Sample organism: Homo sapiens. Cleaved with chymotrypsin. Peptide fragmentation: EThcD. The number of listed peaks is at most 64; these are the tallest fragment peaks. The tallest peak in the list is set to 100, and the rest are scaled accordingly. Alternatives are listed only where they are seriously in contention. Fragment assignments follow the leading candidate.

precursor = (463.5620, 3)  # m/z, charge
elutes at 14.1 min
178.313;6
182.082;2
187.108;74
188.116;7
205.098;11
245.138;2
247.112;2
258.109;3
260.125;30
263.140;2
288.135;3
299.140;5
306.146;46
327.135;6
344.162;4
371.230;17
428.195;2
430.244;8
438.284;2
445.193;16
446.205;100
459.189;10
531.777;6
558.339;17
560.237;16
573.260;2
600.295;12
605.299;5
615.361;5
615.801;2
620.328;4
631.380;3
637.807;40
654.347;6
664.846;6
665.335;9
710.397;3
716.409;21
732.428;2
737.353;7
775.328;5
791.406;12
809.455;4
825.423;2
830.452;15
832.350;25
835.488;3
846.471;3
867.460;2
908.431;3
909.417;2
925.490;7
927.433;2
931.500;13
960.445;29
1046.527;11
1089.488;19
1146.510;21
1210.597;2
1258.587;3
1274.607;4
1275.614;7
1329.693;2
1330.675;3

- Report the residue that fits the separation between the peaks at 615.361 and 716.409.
  Observed difference: 101.048. Matching residue: threonine (T). Residue mass: 101.048.

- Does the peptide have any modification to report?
  No, nothing to report.

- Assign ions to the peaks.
  631.380 y6; 732.428 y7 +T; 846.471 y8 +N; 531.777 y10^2 +DT; 430.244 z4; 558.339 z5 +K; 615.361 z6 +G; 716.409 z7 +T; 830.452 z8 +N; 931.500 z9 +T; 1046.527 z10 +D; 605.299 z11^2 +Y; 327.135 b2 +YY; 344.162 c2 +YY; 459.189 c3 +D; 560.237 c4 +T; 775.328 c6 +NT; 832.350 c7 +G; 960.445 c8 +K; 1089.488 c9 +E; 1146.510 c10 +G; 1274.607 c11 +K; 637.807 c11^2; 1210.597 z11+H; 299.140 a2

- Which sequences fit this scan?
  YYDTNTGKEGKL
Certainty: high
Other candidates: none close